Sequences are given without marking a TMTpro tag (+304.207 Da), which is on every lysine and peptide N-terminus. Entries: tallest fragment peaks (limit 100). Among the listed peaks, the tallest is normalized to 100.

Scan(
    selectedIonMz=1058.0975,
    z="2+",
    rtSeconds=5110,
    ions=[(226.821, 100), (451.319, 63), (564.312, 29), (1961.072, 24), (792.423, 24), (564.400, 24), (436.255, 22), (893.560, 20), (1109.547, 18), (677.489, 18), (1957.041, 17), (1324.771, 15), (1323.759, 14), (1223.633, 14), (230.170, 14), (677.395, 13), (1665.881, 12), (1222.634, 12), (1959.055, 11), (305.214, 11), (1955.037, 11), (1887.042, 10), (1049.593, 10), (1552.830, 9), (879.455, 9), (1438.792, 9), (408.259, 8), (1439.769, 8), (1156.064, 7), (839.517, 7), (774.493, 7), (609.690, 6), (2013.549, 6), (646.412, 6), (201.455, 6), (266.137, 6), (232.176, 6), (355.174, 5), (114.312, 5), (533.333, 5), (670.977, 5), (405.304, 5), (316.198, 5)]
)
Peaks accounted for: 451.319 is y1 +K | 564.400 is y2 +I | 677.489 is y3 +L | 893.560 is y5 +SE | 1323.759 is y9 | 1438.792 is y10 +N(+0.98) | 436.255 is b1 +M | 564.312 is b2 +Q | 677.395 is b3 +L | 792.423 is b4 +N(+0.98) | 879.455 is b5 +S | 1109.547 is b7 +TE | 1222.634 is b8 +I | 408.259 is a1 | 1049.593 is precursor-NH3++ | 305.214 is whole tag | 1223.633 is b8 13C | 1324.771 is y9 13C
Peptide: MQLN(+0.98)STEISELIK
Confidence in the match: 99%
Mods: deamidation on N4 | Elemental formula: C80[13C]14H161N17[15N]4O30S | Precursor error: +0.7 ppm | Explained intensity: 52% | Bonds covered: 10 of 12 | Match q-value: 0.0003 | Neutral mass: 2114.180 Da

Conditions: The digest was prepared with trypsin. These spectra were measured on Orbitrap Fusion Lumos.